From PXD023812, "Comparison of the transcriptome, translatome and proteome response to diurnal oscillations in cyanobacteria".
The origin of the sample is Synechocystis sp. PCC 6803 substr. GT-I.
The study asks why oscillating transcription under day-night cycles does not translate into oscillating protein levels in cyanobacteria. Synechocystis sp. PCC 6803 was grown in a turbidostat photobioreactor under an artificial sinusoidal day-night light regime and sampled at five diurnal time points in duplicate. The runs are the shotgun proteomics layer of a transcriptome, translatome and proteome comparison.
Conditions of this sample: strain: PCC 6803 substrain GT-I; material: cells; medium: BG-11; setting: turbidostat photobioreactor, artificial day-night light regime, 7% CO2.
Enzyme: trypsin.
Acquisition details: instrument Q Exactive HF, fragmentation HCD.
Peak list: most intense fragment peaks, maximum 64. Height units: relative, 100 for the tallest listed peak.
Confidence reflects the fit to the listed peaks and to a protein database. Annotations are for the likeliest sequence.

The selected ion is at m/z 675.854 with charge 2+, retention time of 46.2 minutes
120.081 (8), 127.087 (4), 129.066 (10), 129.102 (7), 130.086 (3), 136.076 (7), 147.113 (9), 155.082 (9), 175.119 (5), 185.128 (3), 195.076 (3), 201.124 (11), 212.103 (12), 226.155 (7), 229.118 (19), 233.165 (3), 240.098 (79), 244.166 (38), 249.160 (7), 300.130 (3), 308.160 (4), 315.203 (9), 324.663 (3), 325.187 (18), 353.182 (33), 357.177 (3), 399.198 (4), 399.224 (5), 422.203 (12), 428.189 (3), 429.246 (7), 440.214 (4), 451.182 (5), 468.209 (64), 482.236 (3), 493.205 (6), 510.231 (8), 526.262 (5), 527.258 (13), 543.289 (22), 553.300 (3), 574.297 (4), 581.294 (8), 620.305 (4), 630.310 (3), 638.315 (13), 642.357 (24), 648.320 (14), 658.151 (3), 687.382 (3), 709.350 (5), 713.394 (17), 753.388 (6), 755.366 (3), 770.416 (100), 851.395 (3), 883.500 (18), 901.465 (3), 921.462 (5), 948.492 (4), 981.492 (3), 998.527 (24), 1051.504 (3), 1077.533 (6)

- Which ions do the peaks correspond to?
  [(147.11, "y1 +K"), (244.17, "y2 +P"), (315.20, "y3 +A"), (429.25, "y4 +N"), (543.29, "y5 +N"), (642.36, "y6 +V"), (713.39, "y7 +A"), (770.42, "y8 +G"), (883.50, "y9 +L"), (998.53, "y10 +D"), (240.10, "b2 +[Gln->pyro-Glu]-QQ"), (353.18, "b3 +I"), (468.21, "b4 +D"), (581.29, "b5 +L"), (638.32, "b6 +G"), (709.35, "b7 +A"), (129.10, "y1-H2O"), (130.09, "y1-NH3"), (226.16, "y2-H2O"), (526.26, "y5-NH3"), (753.39, "y8-NH3"), (981.49, "y10-NH3"), (451.18, "b4-NH3"), (620.31, "b6-H2O"), (212.10, "a2"), (325.19, "a3"), (440.21, "a4"), (553.30, "a5"), (129.07, "int GA"), (201.12, "int ID-CO"), (229.12, "int ID"), (300.13, "int NNA"), (357.18, "int QID"), (399.20, "int AVNN"), (399.22, "int IDLG")]

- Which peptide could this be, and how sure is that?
  [Gln->pyro-Glu]-QQIDLGAVNNAPK
Match confidence: 99%

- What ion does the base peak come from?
  Identity of m/z 770.416: y8 - the last 8 residues (GAVNNAPK), charge 1+.

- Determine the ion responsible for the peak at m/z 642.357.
  Identity of m/z 642.357: y6 - the last 6 residues (VNNAPK), charge 1+.

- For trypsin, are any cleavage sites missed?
  No site was missed.

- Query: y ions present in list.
  y1, y2, y3, y4, y5, y6, y7, y8, y9 and y10.